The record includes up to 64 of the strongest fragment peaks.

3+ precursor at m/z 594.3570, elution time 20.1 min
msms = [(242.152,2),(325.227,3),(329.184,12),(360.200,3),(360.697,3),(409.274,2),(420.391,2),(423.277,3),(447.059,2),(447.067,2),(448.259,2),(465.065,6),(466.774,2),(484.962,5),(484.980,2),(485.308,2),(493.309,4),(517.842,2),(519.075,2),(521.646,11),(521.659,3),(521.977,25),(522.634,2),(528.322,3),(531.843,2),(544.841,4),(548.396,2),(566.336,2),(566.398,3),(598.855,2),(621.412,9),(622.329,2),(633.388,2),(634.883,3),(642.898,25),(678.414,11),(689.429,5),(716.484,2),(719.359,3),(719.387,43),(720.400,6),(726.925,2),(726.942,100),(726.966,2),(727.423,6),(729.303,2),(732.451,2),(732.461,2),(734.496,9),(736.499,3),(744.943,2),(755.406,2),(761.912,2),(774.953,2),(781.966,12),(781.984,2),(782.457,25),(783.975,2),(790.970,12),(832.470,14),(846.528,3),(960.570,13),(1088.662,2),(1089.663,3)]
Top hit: SLQPAPVKKIPNRYLG
Confidence: 99%
Other candidates: none in contention
Modified residues: none | Calculated mass: 1780.0359 Da | Share of listed intensity explained: 65% | Bonds covered: 9 of 15 | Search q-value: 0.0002 | Protein match: Xaa-Pro aminopeptidase 3 (Xpnpep3, B7ZMP1) | Protein positions: 32-47 | Organism: Mus musculus | Measured neutral mass: 1780.049 Da | Order taken from the database: S1-L2, P6-V7, N12-G16
Annotated peaks:
242.152  internal LQ
325.227  internal PVK
329.184  b3
360.200  y6^2+
484.962  y13^3+
531.843  b10^2+
544.841  y9^2+
621.412  internal PAPVKK
622.329  y5
642.898  y11^2+
678.414  y12^2+
719.387  y6
726.942  y13^2+
782.457  y14-NH3^2+
790.970  y14^2+
832.470  y7
960.570  y8
1088.662  y9
1089.663  y9 isotope

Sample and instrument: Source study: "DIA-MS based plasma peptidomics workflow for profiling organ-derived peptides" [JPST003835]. The biological source of the sample is Mus musculus. Conditions of this sample: material: liver; extract: endogenous peptide extract. The peptides went into the measurement without being digested by a protease. Data were collected on timsTOF HT.